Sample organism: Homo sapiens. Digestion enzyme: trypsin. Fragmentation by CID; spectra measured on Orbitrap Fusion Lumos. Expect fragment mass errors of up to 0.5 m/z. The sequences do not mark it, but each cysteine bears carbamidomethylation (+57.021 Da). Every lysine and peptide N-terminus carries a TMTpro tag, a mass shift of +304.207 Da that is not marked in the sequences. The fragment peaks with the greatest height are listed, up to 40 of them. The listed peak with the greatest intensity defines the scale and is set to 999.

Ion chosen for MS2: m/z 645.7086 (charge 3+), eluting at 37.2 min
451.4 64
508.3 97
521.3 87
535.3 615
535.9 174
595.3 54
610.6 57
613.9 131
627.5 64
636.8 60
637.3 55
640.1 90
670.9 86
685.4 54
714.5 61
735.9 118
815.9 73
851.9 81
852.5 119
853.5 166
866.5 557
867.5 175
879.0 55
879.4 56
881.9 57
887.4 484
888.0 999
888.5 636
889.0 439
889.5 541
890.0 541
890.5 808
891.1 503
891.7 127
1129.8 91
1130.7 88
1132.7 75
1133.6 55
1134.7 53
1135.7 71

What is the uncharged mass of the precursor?
A neutral mass of 1934.104 Da follows from (m/z − 1.00728) × 3.

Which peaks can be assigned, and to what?
535.3 is b4²⁺, 866.5 is y6, 867.5 is y6 M+1, 735.9 is y9²⁺, 508.3 is y2, 640.1 is prec-H2O³⁺, 670.9 is b7²⁺, 627.5 is b6²⁺, 451.4 is y1, 714.5 is b8²⁺, 637.3 is b3, 595.3 is y3, 685.4 is y8²⁺

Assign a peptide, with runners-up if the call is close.
CTAKPSSSGK [secure, 99%]

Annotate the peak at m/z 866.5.
The peak at m/z 866.5 is y6: the last 6 residues (PSSSGK), charge 1+.